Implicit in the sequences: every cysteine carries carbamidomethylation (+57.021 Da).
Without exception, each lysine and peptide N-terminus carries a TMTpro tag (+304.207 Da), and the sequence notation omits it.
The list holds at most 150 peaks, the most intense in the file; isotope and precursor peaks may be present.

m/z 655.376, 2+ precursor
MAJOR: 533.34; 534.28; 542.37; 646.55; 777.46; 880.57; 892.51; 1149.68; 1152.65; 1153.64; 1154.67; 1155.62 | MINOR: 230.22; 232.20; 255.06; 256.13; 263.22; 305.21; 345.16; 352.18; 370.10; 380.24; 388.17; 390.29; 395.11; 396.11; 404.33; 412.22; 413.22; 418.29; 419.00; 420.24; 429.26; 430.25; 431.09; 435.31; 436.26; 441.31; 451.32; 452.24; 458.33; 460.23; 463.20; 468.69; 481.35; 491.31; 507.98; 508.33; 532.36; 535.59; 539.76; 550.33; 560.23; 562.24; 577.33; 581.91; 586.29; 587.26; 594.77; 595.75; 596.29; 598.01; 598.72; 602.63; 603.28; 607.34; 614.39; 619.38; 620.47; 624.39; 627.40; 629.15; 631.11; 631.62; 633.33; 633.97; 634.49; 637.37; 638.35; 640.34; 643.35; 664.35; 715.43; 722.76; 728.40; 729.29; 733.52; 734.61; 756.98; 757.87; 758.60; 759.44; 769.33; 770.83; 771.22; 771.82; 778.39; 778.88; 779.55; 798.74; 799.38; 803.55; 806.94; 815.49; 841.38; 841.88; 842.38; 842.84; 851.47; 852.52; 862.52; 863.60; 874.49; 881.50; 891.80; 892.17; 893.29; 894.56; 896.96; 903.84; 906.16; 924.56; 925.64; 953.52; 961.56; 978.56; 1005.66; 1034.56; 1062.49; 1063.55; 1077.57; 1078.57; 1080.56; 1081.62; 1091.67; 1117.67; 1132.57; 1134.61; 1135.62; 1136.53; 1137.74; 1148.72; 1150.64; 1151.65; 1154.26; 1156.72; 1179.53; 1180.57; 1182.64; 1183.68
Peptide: LDLSFPGTR
Estimated confidence: confident
Lower-ranked matches: nothing close
PTMs: only the fixed ones | Elemental formula: C53[13C]7H97N13[15N]2O17 | Matched intensity: 36% | From protein: Uncharacterized protein (KY5_1985, A0A291Q687) | Residues: 128-136 | Organism: Streptomyces formicae | Residues whose order the peaks leave open: P6-G7
Peak identities:
y(4): 430.25
y(5): 577.33
y(6): 664.35
y(7): 777.46
y(8): 892.51
b(1): 418.29
b(2): 533.34
b(4): 733.52
b(5): 880.57
b(7): 1034.56
b(8): 1135.62
y(4)-NH3: 413.22
y(7)-H2O: 759.44
y(8)-H2O: 874.49
b(4)-H2O: 715.43
b(5)-H2O: 862.52
b(8)-H2O: 1117.67
a(1): 390.29
a(5): 852.52
precursor-H2O(2+): 646.55
y(4) isotope: 431.09
b(4) isotope: 734.61
y(7) isotope: 778.39
b(5)-H2O isotope: 863.60
b(5) isotope: 881.50
b(8) isotope: 1136.53

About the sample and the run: Taxon: Streptomyces formicae. Recorded for this sample: material: whole-cell biomass; medium: SFM agar; time: 5 days growth. The proteins were cleaved with trypsin. Mass spectrometer Orbitrap Eclipse, fragmentation CID. Fragment masses are of low resolution, good to about 0.5 m/z.